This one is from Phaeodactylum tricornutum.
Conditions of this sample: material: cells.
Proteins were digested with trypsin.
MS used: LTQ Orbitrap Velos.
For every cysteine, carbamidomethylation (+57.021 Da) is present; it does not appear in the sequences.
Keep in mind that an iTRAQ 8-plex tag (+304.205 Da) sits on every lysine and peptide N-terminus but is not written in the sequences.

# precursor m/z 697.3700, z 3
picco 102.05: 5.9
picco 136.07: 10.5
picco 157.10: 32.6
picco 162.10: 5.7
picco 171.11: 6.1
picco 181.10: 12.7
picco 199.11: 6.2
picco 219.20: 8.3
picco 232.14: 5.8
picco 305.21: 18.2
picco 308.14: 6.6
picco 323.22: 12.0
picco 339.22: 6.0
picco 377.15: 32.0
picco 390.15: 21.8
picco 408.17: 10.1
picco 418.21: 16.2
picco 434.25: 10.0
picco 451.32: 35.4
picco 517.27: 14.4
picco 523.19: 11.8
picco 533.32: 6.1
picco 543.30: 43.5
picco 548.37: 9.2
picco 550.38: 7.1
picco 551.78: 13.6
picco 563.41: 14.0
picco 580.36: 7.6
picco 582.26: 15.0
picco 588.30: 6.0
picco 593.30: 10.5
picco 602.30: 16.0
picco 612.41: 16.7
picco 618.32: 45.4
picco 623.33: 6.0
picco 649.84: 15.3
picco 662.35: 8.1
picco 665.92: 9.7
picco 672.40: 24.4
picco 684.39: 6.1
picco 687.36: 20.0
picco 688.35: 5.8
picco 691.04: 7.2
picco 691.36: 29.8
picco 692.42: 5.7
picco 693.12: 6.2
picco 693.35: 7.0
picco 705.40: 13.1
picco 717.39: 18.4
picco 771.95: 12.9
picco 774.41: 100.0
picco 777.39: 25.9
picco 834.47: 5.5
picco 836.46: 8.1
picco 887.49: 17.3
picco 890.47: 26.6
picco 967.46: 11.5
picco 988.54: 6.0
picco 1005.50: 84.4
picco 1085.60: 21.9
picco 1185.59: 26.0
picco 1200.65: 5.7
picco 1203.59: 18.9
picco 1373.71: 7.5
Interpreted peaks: 232.14 is y_2, 418.21 is y_4, 517.27 is y_5, 618.32 is y_6, 717.39 is y_7, 774.41 is y_8, 887.49 is y_9, 988.54 is y_10, 1085.60 is y_11, 543.30 is y_11^2, 434.25 is b_1, 533.32 is b_2, 662.35 is b_3, 777.39 is b_4, 890.47 is b_5, 1005.50 is b_6, 1203.59 is b_8, 1373.71 is b_10, 1185.59 is b_8-H2O, 691.36 is parent-H2O^3, 157.10 is internal GV, 171.11 is internal LG, 181.10 is internal PT-H2O, 199.11 is internal PT, 102.05 is E immonium, 305.21 is tag ion
Peptide: EVEDIDPTLGVTVADGR
Confidence: 99%
Elemental formula: C82[13C]7H148N23[15N]O33
Monoisotopic mass: 2089.0846 Da
Error: +1.7 ppm
Intensity explained: 58%
Source protein: 1-deoxy-D-xylulose-5-phosphate synthase (DXS, B7S452)
Observed mass: 2089.088 Da